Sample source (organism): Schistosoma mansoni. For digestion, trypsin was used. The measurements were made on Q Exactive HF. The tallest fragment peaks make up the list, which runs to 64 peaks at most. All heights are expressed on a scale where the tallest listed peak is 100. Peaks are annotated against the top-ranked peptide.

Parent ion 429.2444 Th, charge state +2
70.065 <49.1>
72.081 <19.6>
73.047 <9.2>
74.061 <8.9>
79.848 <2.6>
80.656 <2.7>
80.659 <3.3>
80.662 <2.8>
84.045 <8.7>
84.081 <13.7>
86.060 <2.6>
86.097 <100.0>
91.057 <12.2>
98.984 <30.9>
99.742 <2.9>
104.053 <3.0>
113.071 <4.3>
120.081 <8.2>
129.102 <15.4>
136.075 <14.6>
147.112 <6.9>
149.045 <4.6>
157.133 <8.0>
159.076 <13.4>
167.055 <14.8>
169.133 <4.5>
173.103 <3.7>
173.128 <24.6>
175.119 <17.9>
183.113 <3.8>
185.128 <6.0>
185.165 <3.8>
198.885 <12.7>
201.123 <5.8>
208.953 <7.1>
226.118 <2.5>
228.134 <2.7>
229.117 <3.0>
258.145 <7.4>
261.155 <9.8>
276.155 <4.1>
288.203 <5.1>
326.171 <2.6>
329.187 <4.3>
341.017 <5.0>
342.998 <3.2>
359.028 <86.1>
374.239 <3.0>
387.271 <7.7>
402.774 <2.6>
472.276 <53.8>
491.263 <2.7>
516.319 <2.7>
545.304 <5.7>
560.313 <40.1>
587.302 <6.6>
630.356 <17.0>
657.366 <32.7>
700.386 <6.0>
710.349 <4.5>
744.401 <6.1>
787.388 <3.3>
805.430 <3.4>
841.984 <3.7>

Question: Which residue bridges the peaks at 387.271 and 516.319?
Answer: The separation is 129.048, consistent with glutamate (E) at residue mass 129.043.

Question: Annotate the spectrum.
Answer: y1 +R = 175.119; y2 +L = 288.203; y3 +V = 387.271; y4 +E = 516.319; y5 +N = 630.356; y6 +N = 744.401; b2 +LN = 228.134; V immonium = 72.081; E-18 immonium = 84.045; L/I immonium = 86.097

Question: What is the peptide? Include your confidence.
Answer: LNNEVLR [0.95]

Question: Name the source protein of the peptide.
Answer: Paramyosin (P06198), residues 675 to 681 (not unique: other genes encoding it, 1).